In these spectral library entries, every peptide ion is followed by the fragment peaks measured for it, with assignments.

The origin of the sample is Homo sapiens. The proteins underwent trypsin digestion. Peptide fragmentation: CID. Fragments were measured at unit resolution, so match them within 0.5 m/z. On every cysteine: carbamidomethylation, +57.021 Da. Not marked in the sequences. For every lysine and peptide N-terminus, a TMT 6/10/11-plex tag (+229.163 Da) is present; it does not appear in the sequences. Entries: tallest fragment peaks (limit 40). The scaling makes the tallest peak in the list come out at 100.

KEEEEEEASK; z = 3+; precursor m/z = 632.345
230.17 / 9
338.18 / 36
376.21 / 16 (y1)
463.21 / 13 (y2)
471.97 / 6
487.90 / 12 (b4(2+))
489.25 / 6
532.23 / 7
534.25 / 17 (y3)
552.22 / 17 (b5(2+))
561.61 / 8
562.52 / 6
568.22 / 6
570.44 / 8
573.82 / 10
583.65 / 55
587.04 / 9
588.14 / 6
595.96 / 7
599.95 / 33
601.18 / 9
602.74 / 11
605.50 / 6
610.22 / 9
614.41 / 62
615.65 / 13
616.89 / 21 (b6(2+))
623.46 / 100
626.45 / 8 (precursor-H2O(3+))
663.21 / 9 (y4)
681.34 / 17 (b7(2+))
715.16 / 8
716.78 / 10 (b8(2+))
792.41 / 8 (y5)
860.32 / 6
868.31 / 6
869.10 / 13
869.85 / 19
870.82 / 20
927.35 / 38
P(correct): 0.99

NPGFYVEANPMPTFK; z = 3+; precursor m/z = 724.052
344.21 / 23 (b1)
361.40 / 42 (y4(2+))
376.28 / 63 (y1)
454.13 / 20
454.79 / 19
475.55 / 75 (y6(2+))
514.81 / 20
518.96 / 61 (b7(2+))
523.33 / 38 (y2)
524.27 / 22
554.57 / 82 (b8(2+))
559.42 / 27
570.11 / 17
571.27 / 26
599.28 / 20
602.14 / 20
611.52 / 53 (b9(2+))
624.20 / 24
642.83 / 18
645.24 / 21 (b4)
651.69 / 32
660.00 / 100 (b10(2+))
680.19 / 23
692.41 / 33
696.15 / 17
703.62 / 66
706.39 / 38
712.64 / 48
715.36 / 35
801.00 / 23
808.23 / 19
889.76 / 30
907.40 / 22 (b6)
908.46 / 19
949.34 / 53 (y6)
950.53 / 53
1028.67 / 20
1108.39 / 16
1221.52 / 19 (b9)
1222.44 / 29
P(correct): 0.99

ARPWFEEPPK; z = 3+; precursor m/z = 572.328
230.22 / 19
285.73 / 15 (y3(2+))
376.23 / 100 (y1)
377.23 / 16 (y1 13C)
415.30 / 17
417.59 / 23
421.22 / 14
422.36 / 14
430.71 / 17
447.29 / 10
459.25 / 29
473.26 / 67 (y2)
477.78 / 11
482.34 / 13
489.18 / 18
494.92 / 21
508.85 / 61 (b6(2+))
513.63 / 12
539.16 / 11
540.22 / 14
544.29 / 27
550.23 / 15
552.28 / 18 (y3-H2O)
554.23 / 59 (b3)
557.35 / 11
559.37 / 59
560.66 / 21
563.50 / 61
604.08 / 10
621.86 / 19 (b8(2+))
632.74 / 33
656.27 / 11
681.26 / 14
703.47 / 10
723.22 / 22
779.41 / 49
780.73 / 34
870.20 / 11
988.31 / 11
1145.48 / 12 (b7)
P(correct): 0.95

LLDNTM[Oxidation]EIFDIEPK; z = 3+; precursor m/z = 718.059
358.04 / 3
376.21 / 10 (y1)
472.14 / 3
473.22 / 100 (y2)
474.20 / 13 (y2 13C)
489.26 / 4 (y6(2+))
505.15 / 8
522.94 / 3
531.72 / 9 (b7(2+))
574.30 / 5
584.29 / 3 (y3-H2O)
588.34 / 32 (b8(2+))
602.21 / 31 (y3)
603.21 / 6 (y3 13C)
633.05 / 4
636.37 / 3
657.92 / 7
661.95 / 21 (b9(2+))
664.06 / 4
668.62 / 3
691.33 / 6
697.41 / 3 (y4-H2O)
700.08 / 9
701.37 / 4
702.41 / 3
706.38 / 8
708.96 / 8
761.89 / 5
775.91 / 48 (b11(2+))
830.33 / 7 (y5)
831.69 / 5
840.46 / 34 (b12(2+))
843.96 / 4
933.24 / 3
977.44 / 4 (y6)
1062.44 / 9 (b7)
1175.51 / 10 (b8)
1176.61 / 3 (b8 13C)
1322.64 / 4 (b9)
1437.70 / 5 (b10)
P(correct): 0.99